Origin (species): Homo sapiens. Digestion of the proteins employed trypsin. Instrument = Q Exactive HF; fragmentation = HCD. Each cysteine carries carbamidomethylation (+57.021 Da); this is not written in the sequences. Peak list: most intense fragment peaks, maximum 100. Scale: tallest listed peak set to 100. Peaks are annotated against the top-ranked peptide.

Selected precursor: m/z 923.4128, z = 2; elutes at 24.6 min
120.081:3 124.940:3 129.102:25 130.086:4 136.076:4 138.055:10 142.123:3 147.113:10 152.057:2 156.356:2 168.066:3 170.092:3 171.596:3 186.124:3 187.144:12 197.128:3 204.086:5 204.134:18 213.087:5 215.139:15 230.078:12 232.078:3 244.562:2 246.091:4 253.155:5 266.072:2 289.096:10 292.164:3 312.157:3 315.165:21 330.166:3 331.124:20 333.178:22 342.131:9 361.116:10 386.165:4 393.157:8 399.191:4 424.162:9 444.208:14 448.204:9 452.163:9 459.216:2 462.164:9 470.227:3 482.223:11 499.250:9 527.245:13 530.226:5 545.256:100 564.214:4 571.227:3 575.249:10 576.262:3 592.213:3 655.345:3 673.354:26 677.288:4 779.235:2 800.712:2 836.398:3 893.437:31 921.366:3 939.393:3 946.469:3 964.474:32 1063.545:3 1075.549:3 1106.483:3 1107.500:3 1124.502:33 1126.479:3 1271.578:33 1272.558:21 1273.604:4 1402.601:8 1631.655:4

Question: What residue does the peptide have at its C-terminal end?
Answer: Lysine, written K.

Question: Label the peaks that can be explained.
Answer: 147.113 y1 +K | 204.134 y2 +G | 333.178 y3 +E | 448.204 y4 +D | 545.256 y5 +P | 673.354 y6 +K | 893.437 y8 +GY | 964.474 y9 +A | 1124.502 y10 +C | 1271.578 y11 +F | 1402.601 y12 +M | 215.139 b2 +IT | 330.166 b3 +D | 444.208 b4 +N | 575.249 b5 +M | 129.102 y1-H2O | 130.086 y1-NH3 | 186.124 y2-H2O | 315.165 y3-H2O | 527.245 y5-H2O | 655.345 y6-H2O | 946.469 y9-H2O | 1106.483 y10-H2O | 197.128 b2-H2O | 312.157 b3-H2O | 187.144 a2 | 213.087 int. PD | 230.078 int. DN | 246.091 int. NM | 289.096 int. CAG | 292.164 int. YK | 331.124 int. TDN | 342.131 int. PDE | 361.116 int. DNM | 393.157 int. NMF | 452.163 int. CAGY | 462.164 int. TDNM | 470.227 int. KPDE | 120.081 imm. F | 136.076 imm. Y

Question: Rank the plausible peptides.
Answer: ITDNMFCAGYKPDEGK (confident)